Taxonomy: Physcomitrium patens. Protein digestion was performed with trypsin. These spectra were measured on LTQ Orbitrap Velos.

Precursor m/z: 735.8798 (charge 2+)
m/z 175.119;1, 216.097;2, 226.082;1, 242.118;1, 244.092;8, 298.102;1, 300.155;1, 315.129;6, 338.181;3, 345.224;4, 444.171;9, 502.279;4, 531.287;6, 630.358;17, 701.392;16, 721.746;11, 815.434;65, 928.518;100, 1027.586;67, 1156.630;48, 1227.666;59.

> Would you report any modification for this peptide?
No.

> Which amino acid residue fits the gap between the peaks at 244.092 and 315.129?
A difference of 71.037 is observed; it matches alanine (A), residue mass 71.037.

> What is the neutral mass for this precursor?
In daltons, 1469.745, from (m/z − 1.00728) × 2.

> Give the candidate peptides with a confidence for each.
NEAEVLNAVADAVR
Match confidence: very high
Could also be: -

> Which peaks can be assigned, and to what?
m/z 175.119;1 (y_1), 216.097;2 (a_2), 226.082;1 (b_2-H2O), 242.118;1 (?), 244.092;8 (b_2), 298.102;1 (b_3-NH3), 300.155;1 (int AEV), 315.129;6 (b_3), 338.181;3 (?), 345.224;4 (y_3), 444.171;9 (b_4), 502.279;4 (?), 531.287;6 (y_5), 630.358;17 (y_6), 701.392;16 (y_7), 721.746;11 (?), 815.434;65 (y_8), 928.518;100 (y_9), 1027.586;67 (y_10), 1156.630;48 (y_11), 1227.666;59 (y_12).

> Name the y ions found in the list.
y1, y3, y5, y6, y7, y8, y9, y10, y11 and y12.

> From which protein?
L-gulonolactone oxidase (LOC112280369, A0A2K1KXQ7), residues 77 to 90.

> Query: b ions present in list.
b2, b3 and b4.